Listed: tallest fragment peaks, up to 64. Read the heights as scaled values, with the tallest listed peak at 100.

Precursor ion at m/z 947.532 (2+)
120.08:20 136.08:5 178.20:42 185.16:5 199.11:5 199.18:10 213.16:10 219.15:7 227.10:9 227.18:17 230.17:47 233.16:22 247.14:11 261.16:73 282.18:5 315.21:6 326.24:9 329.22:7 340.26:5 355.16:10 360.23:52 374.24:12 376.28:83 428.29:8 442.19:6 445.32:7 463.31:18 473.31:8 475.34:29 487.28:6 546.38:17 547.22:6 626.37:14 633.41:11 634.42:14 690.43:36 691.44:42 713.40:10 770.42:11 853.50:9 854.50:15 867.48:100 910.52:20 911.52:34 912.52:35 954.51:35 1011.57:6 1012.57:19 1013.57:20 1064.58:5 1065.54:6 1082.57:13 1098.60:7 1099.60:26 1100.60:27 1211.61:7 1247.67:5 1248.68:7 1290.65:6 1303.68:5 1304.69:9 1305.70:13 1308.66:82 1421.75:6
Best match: LFVLLPEQSPGSYSK(+229.16)
Assignment confidence: high, 99%
Mods: a TMT 6/10/11-plex tag on K15
Formula: C86[13C]4H141N18[15N]O25
Monoisotopic mass: 1893.0451 Da
Explained intensity: 59%
Cleavages seen: 13 of 14
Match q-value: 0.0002
Order not fixed by the main ion series: L1-F2
Fragment assignments: y6 at 867.48, y1 at 376.28, y10 at 1308.66, b2 at 261.16, b3 at 360.23, cleaved tag at 230.17, y7 at 954.51, a2 at 233.16, immonium F at 120.08, y2 at 463.31, int(LL) at 227.18, y3 at 626.37, y8 at 1082.57, y5 at 770.42, int(FV) at 247.14, int(LL-CO) at 199.18, int(VL) at 213.16, int(PEQ) at 355.16, y4 at 713.40, int(PE) at 227.10, int(VLL) at 326.24, b4 at 473.31, a4 at 445.32, int(FV-CO) at 219.15, y9 at 1211.61, y10-H2O at 1290.65, int(PEQS) at 442.19, y8-NH3 at 1065.54, y11 at 1421.75, int(VL-CO) at 185.16, immonium Y at 136.08, int(PE-CO) at 199.11

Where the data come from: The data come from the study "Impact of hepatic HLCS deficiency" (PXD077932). Taxon: Mus musculus. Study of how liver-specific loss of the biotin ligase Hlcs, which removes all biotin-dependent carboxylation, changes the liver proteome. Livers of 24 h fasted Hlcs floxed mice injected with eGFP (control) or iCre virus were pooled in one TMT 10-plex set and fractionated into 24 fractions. The sample: run type: fraction series; material: liver; genotype: Hlcs floxed; time: 24 h fasted; tmt mix: eGFP-injected control and iCre-injected Hlcs liver knockout; fraction: 10. Digestion: trypsin. Peptides were fragmented with HCD and the spectra were recorded on Orbitrap Fusion Lumos.